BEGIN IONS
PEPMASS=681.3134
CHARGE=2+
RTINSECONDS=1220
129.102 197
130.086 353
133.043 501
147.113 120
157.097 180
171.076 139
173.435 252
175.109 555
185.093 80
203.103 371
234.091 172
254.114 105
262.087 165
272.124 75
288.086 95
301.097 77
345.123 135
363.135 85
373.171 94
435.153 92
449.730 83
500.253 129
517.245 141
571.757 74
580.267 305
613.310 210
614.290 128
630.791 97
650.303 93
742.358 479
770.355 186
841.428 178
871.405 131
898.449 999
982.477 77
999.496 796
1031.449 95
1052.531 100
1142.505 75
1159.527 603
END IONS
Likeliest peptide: TTC[Carbamidomethyl]TGVEM[Dioxidation]FRK [strong, 85%]; else other [very weak, 15%]
PTMs: carbamidomethylation on C3 and dioxidation on M8 | Molecular formula: C55H92N16O20S2 | Calculated mass: 1360.6115 Da | Precursor error: +0.5 ppm | Matched intensity: 80% | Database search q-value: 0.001 | Protein's organism: Fusobacterium nucleatum | Measured neutral mass: 1360.612 Da | Order not fixed by the main ion series: M8-R10
Annotation: {"129.102": "y1-H2O", "130.086": "y1-NH3", "133.043": "immonium C(cam)", "147.113": "y1", "157.097": "int(GV)", "175.109": "a2", "185.093": "b2-H2O", "203.103": "b2", "234.091": "int(TC[Carbamidomethyl]-CO)", "262.087": "int(TC[Carbamidomethyl])", "345.123": "b3-H2O", "363.135": "b3", "449.730": "y7++", "500.253": "y8++", "571.757": "y9-NH3++", "580.267": "y9++", "613.310": "y4", "630.791": "y10++", "742.358": "y5", "841.428": "y6", "898.449": "y7", "982.477": "y8-NH3", "999.496": "y8", "1142.505": "y9-NH3", "1159.527": "y9"}

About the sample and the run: The sample was sourced from Fusobacterium nucleatum subsp. nucleatum ATCC 23726. The sample: strain: ATCC 23726. Digest: trypsin. The instrument in this experiment was Orbitrap Fusion; ions were fragmented by HCD.